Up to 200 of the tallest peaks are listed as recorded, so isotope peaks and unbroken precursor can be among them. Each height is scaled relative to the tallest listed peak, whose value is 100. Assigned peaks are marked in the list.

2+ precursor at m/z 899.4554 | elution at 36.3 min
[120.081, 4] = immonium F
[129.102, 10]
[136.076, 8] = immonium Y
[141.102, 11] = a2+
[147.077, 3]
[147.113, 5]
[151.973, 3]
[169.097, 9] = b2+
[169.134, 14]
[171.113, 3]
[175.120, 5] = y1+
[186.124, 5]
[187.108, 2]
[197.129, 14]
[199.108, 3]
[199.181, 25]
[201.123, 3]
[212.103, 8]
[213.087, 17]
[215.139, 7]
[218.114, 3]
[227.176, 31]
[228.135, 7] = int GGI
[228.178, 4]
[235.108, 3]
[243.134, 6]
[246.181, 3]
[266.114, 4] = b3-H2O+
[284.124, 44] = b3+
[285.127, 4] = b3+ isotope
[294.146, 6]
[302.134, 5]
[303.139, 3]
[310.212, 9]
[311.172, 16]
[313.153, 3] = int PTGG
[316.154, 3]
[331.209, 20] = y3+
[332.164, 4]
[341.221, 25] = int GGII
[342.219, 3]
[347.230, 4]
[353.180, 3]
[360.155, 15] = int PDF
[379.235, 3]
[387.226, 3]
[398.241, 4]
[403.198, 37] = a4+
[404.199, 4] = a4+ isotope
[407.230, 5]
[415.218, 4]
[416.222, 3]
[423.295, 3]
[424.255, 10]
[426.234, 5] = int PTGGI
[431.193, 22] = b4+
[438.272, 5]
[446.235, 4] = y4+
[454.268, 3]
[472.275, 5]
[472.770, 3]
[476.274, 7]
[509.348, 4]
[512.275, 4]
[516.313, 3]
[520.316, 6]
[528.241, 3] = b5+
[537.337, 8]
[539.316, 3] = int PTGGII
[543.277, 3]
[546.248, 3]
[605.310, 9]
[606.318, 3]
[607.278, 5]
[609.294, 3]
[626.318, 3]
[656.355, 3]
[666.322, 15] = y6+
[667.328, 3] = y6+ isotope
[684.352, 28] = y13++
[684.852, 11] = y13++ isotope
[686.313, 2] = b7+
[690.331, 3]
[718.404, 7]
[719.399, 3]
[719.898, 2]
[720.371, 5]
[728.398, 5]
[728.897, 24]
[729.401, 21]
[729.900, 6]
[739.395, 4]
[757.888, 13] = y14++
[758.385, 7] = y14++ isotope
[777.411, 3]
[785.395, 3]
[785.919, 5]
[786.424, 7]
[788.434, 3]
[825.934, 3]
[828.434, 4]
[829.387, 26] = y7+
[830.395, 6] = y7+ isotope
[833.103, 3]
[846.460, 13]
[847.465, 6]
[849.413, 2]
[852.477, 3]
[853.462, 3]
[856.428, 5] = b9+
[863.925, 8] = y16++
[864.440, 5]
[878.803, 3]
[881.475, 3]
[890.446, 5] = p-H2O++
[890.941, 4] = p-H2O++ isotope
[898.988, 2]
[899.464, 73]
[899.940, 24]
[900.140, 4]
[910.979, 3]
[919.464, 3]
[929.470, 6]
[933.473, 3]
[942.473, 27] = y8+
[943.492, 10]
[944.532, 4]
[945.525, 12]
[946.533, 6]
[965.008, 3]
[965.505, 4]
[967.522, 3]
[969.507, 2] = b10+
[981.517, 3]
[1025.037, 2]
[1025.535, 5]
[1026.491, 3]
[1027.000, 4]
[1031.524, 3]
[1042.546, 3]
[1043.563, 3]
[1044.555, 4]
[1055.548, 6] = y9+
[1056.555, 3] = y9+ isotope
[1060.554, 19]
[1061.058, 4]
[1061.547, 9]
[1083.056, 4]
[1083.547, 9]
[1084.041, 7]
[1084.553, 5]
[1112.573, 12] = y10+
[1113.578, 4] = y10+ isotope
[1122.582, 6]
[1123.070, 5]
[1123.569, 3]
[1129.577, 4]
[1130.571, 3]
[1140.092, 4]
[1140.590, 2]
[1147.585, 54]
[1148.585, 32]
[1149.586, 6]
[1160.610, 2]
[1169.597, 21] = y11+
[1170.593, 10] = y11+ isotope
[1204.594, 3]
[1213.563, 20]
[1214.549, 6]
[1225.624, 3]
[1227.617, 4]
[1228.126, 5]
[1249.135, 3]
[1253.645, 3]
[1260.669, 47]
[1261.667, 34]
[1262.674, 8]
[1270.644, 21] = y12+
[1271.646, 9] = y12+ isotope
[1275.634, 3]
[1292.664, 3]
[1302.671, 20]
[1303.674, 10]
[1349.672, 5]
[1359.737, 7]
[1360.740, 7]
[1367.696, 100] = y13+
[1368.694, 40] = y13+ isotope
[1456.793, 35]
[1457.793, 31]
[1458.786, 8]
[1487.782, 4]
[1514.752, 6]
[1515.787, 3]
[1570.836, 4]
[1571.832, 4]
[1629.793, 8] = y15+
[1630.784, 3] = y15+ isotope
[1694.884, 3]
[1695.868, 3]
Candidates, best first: {"APDFPTGGIIYGYDGVR": "90%"}
Modified residues: none
Molecular formula: C83H120N20O25
Theoretical neutral mass: 1796.8733 Da
Precursor error: +12.7 ppm
Bonds covered: 14 of 16
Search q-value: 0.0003
Protein match: DNA gyrase subunit A (gyrA, F0RHG5)
Position in protein: 213-229
Organism: Cellulophaga lytica
Order taken from the database: G12-Y13, G15-V16

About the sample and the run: The study covers Cellulophaga lytica and Pseudosulfitobacter pseudonitzschiae. Recorded for this sample: material: cells from agar colonies; medium: RMAR agar (1.2% agar). Enzyme used for proteolysis: trypsin. Instrument: Orbitrap Exploris 480, HCD.